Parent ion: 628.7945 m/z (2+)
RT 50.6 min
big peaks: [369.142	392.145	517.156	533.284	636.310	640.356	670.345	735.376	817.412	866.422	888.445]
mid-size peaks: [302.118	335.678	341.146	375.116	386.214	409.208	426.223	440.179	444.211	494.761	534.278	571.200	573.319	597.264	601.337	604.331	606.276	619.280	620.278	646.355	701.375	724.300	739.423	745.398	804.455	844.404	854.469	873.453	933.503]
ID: GN(-nh3)DVAFHFNPR
Match probability: 70%
Alternatives: n/a
Interpreted peaks: [(335.678, "y5²⁺"), (341.146, "a4"), (369.142, "b4"), (386.214, "y3"), (409.208, "y6²⁺"), (440.179, "b5"), (533.284, "y4"), (620.278, "p-NH3²⁺"), (670.345, "y5"), (724.300, "b7"), (817.412, "y6"), (888.445, "y7")]

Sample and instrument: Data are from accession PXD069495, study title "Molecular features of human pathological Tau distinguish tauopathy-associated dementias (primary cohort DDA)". Sample organism: Homo sapiens. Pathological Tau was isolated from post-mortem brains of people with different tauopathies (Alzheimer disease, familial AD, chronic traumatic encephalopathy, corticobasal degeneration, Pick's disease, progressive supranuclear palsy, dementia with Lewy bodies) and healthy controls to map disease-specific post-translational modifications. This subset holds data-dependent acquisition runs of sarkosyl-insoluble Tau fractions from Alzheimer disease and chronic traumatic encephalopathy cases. Proteolytic enzyme: trypsin. Acquired on timsTOF Pro.